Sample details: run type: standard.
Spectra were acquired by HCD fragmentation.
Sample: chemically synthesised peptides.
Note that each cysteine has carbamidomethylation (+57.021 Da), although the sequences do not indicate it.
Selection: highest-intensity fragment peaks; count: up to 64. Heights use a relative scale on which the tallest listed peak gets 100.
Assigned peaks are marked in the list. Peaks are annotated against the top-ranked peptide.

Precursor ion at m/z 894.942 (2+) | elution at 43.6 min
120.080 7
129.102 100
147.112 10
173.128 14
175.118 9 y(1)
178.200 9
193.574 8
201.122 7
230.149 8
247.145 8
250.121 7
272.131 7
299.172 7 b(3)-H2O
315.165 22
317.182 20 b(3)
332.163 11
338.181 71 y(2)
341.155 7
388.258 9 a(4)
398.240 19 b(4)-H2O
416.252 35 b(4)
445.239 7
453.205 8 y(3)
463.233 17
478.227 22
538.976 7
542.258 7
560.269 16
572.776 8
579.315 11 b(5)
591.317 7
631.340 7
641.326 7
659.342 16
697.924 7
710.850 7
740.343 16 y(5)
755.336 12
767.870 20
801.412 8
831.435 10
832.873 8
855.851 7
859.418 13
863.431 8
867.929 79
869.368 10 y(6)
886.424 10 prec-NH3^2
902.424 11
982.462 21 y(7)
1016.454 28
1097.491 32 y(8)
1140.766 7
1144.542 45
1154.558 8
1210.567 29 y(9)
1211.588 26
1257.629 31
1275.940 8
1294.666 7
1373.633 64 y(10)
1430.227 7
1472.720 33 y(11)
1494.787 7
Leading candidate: STKVYLDLEWTDYR [confident]
Modifications: none; Elemental formula: C82H121N19O26; Theoretical neutral mass: 1787.8730 Da; Observed mass: 1787.869 Da; Residues whose order the peaks leave open: S1-K3, W10-T11